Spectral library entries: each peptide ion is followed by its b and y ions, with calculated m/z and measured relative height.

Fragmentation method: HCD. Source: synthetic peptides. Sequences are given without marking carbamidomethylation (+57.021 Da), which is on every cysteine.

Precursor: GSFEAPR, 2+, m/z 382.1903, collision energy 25
m/z:145.061; intensity:13; ann:b2+ | m/z:175.119; intensity:8; ann:y1+ | m/z:272.172; intensity:18; ann:y2+ | m/z:292.129; intensity:2; ann:b3+ | m/z:310.164; intensity:37; ann:y5++ | m/z:343.209; intensity:86; ann:y3+ | m/z:353.680; intensity:1; ann:y6++ | m/z:421.172; intensity:1; ann:b4+ | m/z:472.251; intensity:100; ann:y4+ | m/z:619.320; intensity:48; ann:y5+

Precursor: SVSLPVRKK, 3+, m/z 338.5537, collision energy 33
m/z:147.113; intensity:8; ann:y1+ | m/z:187.108; intensity:20; ann:b2+ | m/z:275.208; intensity:3; ann:y2+ | m/z:314.219; intensity:44; ann:y5++ | m/z:370.761; intensity:3; ann:y6++ | m/z:414.277; intensity:5; ann:y7++ | m/z:431.309; intensity:7; ann:y3+ | m/z:530.377; intensity:17; ann:y4+ | m/z:627.430; intensity:100; ann:y5+ | m/z:827.546; intensity:2; ann:y7+

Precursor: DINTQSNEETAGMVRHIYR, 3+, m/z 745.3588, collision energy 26
m/z:175.119; intensity:7; ann:y1+ | m/z:229.118; intensity:27; ann:b2+ | m/z:343.161; intensity:18; ann:b3+ | m/z:444.209; intensity:14; ann:b4+ | m/z:516.282; intensity:3; ann:y8++ | m/z:551.801; intensity:3; ann:y9++ | m/z:572.267; intensity:4; ann:b5+ | m/z:602.324; intensity:7; ann:y10++ | m/z:666.846; intensity:11; ann:y11++ | m/z:731.367; intensity:18; ann:y12++
m/z:788.388; intensity:29; ann:y13++ | m/z:831.904; intensity:100; ann:y14++ | m/z:895.934; intensity:59; ann:y15++ | m/z:946.458; intensity:55; ann:y16++ | m/z:1003.479; intensity:61; ann:y17++

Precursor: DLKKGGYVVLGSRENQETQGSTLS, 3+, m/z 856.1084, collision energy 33
m/z:106.050; intensity:5; ann:y1+ | m/z:219.134; intensity:57; ann:y2+ | m/z:229.118; intensity:18; ann:b2+ | m/z:320.182; intensity:8; ann:y3+ | m/z:357.213; intensity:7; ann:b3+ | m/z:407.214; intensity:3; ann:y4+ | m/z:431.245; intensity:11; ann:b8++ | m/z:480.779; intensity:27; ann:b9++ | m/z:485.308; intensity:20; ann:b4+ | m/z:537.321; intensity:21; ann:b10++
m/z:542.330; intensity:12; ann:b5+ | m/z:565.832; intensity:4; ann:b11++ | m/z:592.294; intensity:6; ann:y6+ | m/z:599.351; intensity:6; ann:b6+ | m/z:687.399; intensity:15; ann:b13++ | m/z:693.341; intensity:3; ann:y7+ | m/z:751.920; intensity:15; ann:b14++ | m/z:762.414; intensity:11; ann:b7+ | m/z:808.941; intensity:30; ann:b15++ | m/z:861.483; intensity:28; ann:b8+
m/z:872.971; intensity:55; ann:b16++ | m/z:937.492; intensity:100; ann:b17++ | m/z:960.551; intensity:25; ann:b9+ | m/z:988.016; intensity:68; ann:b18++ | m/z:1052.045; intensity:46; ann:b19++ | m/z:1073.635; intensity:10; ann:b10+ | m/z:1080.556; intensity:39; ann:b20++ | m/z:1124.072; intensity:16; ann:b21++ | m/z:1174.596; intensity:22; ann:b22++

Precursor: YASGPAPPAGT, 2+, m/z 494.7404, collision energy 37
m/z:120.066; intensity:53; ann:y1+ | m/z:177.087; intensity:18; ann:y2+ | m/z:235.108; intensity:26; ann:b2+ | m/z:248.124; intensity:2; ann:y3+ | m/z:322.140; intensity:3; ann:b3+ | m/z:345.177; intensity:40; ann:y4+ | m/z:379.161; intensity:4; ann:b4+ | m/z:442.230; intensity:100; ann:y5+ | m/z:476.214; intensity:4; ann:b5+ | m/z:547.251; intensity:27; ann:b6+
m/z:812.394; intensity:2; ann:b9+

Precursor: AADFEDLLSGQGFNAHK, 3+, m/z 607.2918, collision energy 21
m/z:143.081; intensity:28; ann:b2+ | m/z:147.113; intensity:2; ann:y1+ | m/z:258.108; intensity:15; ann:b3+ | m/z:405.177; intensity:3; ann:b4+ | m/z:429.714; intensity:2; ann:y8++ | m/z:473.230; intensity:6; ann:y9++ | m/z:529.773; intensity:6; ann:y10++ | m/z:534.219; intensity:3; ann:b5+ | m/z:586.315; intensity:5; ann:y11++ | m/z:616.320; intensity:1; ann:y5+
m/z:643.828; intensity:18; ann:y12++ | m/z:673.342; intensity:3; ann:y6+ | m/z:708.349; intensity:31; ann:y13++ | m/z:762.330; intensity:3; ann:b7+ | m/z:781.884; intensity:31; ann:y14++ | m/z:801.400; intensity:2; ann:y7+ | m/z:839.397; intensity:100; ann:y15++ | m/z:858.422; intensity:3; ann:y8+ | m/z:874.916; intensity:11; ann:y16++ | m/z:875.415; intensity:14; ann:b8+
m/z:945.454; intensity:5; ann:y9+ | m/z:1058.538; intensity:2; ann:y10+

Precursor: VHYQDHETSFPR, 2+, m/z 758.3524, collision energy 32
m/z:175.119; intensity:6; ann:y1+ | m/z:237.135; intensity:100; ann:b2+ | m/z:272.172; intensity:14; ann:y2+ | m/z:400.198; intensity:35; ann:b3+ | m/z:419.240; intensity:4; ann:y3+ | m/z:437.214; intensity:3; ann:y7++ | m/z:506.272; intensity:7; ann:y4+ | m/z:528.257; intensity:4; ann:b4+ | m/z:558.757; intensity:3; ann:y9++ | m/z:607.320; intensity:21; ann:y5+
m/z:622.770; intensity:4; ann:b10++ | m/z:640.289; intensity:51; ann:y10++ | m/z:643.283; intensity:12; ann:b5+ | m/z:708.818; intensity:70; ann:y11++ | m/z:736.362; intensity:15; ann:y6+ | m/z:780.342; intensity:5; ann:b6+ | m/z:873.421; intensity:58; ann:y7+ | m/z:909.385; intensity:4; ann:b7+ | m/z:988.448; intensity:34; ann:y8+ | m/z:1010.433; intensity:2; ann:b8+
m/z:1116.507; intensity:45; ann:y9+ | m/z:1244.533; intensity:4; ann:b10+ | m/z:1279.570; intensity:86; ann:y10+ | m/z:1416.629; intensity:2; ann:y11+

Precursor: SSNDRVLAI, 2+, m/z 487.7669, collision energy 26
m/z:132.102; intensity:43; ann:y1+ | m/z:175.071; intensity:14; ann:b2+ | m/z:203.139; intensity:68; ann:y2+ | m/z:316.223; intensity:4; ann:y3+ | m/z:330.159; intensity:6; ann:b6++ | m/z:386.701; intensity:7; ann:b7++ | m/z:422.220; intensity:10; ann:b8++ | m/z:560.242; intensity:9; ann:b5+ | m/z:571.393; intensity:4; ann:y5+ | m/z:659.311; intensity:31; ann:b6+
m/z:686.420; intensity:9; ann:y6+ | m/z:772.395; intensity:100; ann:b7+ | m/z:800.462; intensity:40; ann:y7+ | m/z:843.432; intensity:72; ann:b8+ | m/z:887.495; intensity:2; ann:y8+

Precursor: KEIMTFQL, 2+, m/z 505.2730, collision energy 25
m/z:132.102; intensity:79; ann:y1+ | m/z:258.145; intensity:7; ann:b2+ | m/z:260.160; intensity:40; ann:y2+ | m/z:302.162; intensity:3; ann:b5++ | m/z:371.229; intensity:35; ann:b3+ | m/z:375.696; intensity:12; ann:b6++ | m/z:407.229; intensity:14; ann:y3+ | m/z:439.726; intensity:16; ann:b7++ | m/z:502.269; intensity:37; ann:b4+ | m/z:508.277; intensity:4; ann:y4+
m/z:603.317; intensity:90; ann:b5+ | m/z:639.317; intensity:7; ann:y5+ | m/z:750.385; intensity:100; ann:b6+ | m/z:752.401; intensity:2; ann:y6+ | m/z:878.444; intensity:88; ann:b7+

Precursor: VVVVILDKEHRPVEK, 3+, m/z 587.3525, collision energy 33
m/z:147.113; intensity:5; ann:y1+ | m/z:199.144; intensity:69; ann:b2+ | m/z:276.155; intensity:3; ann:y2+ | m/z:298.213; intensity:16; ann:b3+ | m/z:375.224; intensity:2; ann:y3+ | m/z:383.222; intensity:3; ann:y6++ | m/z:397.281; intensity:3; ann:b4+ | m/z:447.743; intensity:2; ann:y7++ | m/z:472.277; intensity:8; ann:y4+ | m/z:511.791; intensity:12; ann:y8++
m/z:569.304; intensity:9; ann:y9++ | m/z:625.846; intensity:23; ann:y10++ | m/z:628.378; intensity:5; ann:y5+ | m/z:682.388; intensity:49; ann:y11++ | m/z:731.922; intensity:55; ann:y12++ | m/z:765.437; intensity:13; ann:y6+ | m/z:781.457; intensity:100; ann:y13++ | m/z:807.472; intensity:2; ann:b14++ | m/z:830.991; intensity:15; ann:y14++ | m/z:894.479; intensity:9; ann:y7+
m/z:1022.574; intensity:7; ann:y8+ | m/z:1137.601; intensity:8; ann:y9+ | m/z:1250.685; intensity:5; ann:y10+ | m/z:1363.769; intensity:3; ann:y11+

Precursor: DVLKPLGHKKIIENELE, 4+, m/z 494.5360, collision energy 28
m/z:148.060; intensity:52; ann:y1+ | m/z:215.103; intensity:8; ann:b2+ | m/z:261.145; intensity:3; ann:y2+ | m/z:328.187; intensity:3; ann:b3+ | m/z:430.753; intensity:1; ann:b8++ | m/z:494.801; intensity:17; ann:b9++ | m/z:529.319; intensity:15; ann:b14+++ | m/z:572.333; intensity:100; ann:b15+++ | m/z:610.028; intensity:34; ann:b16+++ | m/z:615.390; intensity:2; ann:b11++
m/z:671.932; intensity:4; ann:b12++ | m/z:723.440; intensity:1; ann:b7+ | m/z:736.453; intensity:5; ann:b13++ | m/z:793.475; intensity:5; ann:b14++ | m/z:857.996; intensity:23; ann:b15++